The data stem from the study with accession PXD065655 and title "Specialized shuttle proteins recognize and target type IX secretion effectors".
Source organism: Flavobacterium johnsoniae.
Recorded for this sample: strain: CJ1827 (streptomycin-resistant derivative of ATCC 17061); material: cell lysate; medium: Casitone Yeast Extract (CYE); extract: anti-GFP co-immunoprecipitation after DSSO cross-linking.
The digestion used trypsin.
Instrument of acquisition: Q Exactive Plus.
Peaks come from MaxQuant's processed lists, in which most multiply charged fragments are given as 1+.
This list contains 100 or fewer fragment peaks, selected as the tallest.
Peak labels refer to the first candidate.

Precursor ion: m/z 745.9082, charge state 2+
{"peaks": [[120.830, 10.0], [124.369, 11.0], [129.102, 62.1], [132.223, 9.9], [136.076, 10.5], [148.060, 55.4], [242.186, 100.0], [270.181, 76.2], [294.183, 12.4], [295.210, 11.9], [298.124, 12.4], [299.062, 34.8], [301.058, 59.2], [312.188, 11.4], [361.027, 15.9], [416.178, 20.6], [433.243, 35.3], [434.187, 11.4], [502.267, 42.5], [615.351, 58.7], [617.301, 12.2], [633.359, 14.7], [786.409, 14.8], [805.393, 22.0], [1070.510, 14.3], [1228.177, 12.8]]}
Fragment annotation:
y1 148.060
y4 434.187
b2 270.181
b3 433.243
b5 633.359
y4-18 416.178
b4-18 502.267
b5-18 615.351
a1 129.102
a2 242.186
imm. Y 136.076
First choice: (+57.02)-VLYSLPITIQSAE
Chance of being right: 40%
Also possible: -